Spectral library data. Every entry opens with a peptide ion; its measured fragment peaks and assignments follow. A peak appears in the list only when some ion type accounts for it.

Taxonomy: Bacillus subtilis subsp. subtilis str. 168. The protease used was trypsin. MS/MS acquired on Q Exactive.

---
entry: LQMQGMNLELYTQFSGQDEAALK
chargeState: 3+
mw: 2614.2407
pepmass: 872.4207
mz: [101.072, 120.081, 129.103, 130.087, 136.076, 147.113, 225.123, 230.113, 242.150, 247.108, 260.107, 260.197, 265.119, 331.234, 373.190, 402.272, 501.251, 531.314, 646.340, 689.311, 803.350, 831.421, 916.437, 918.452, 1028.455, 1045.483, 1065.523, 1141.541, 1158.564, 1176.556, 1193.580, 1294.626, 1439.668, 1457.688]
height: [13, 26, 9, 13, 100, 28, 13, 28, 61, 11, 8, 19, 9, 19, 11, 17, 10, 13, 13, 9, 22, 50, 20, 86, 15, 50, 77, 11, 29, 18, 20, 31, 8, 13]
ann: ["Imm-Q", "Imm-F", "y(1)-H2O", "y(1)-NH3", "Imm-Y", "y(1)", "b(2)-NH3", "internal-TQ", "b(2)", "internal-YT-H2O", "internal-QM", "y(2)", "internal-YT", "y(3)", "b(3)", "y(4)", "b(4)", "y(5)", "y(6)", "b(6)", "b(7)", "y(8)", "b(8)", "y(9)", "b(9)-NH3", "b(9)", "y(10)", "b(10)-NH3", "b(10)", "y(11)-NH3", "y(11)", "y(12)", "y(13)-H2O", "y(13)"]
Certainty: 0.99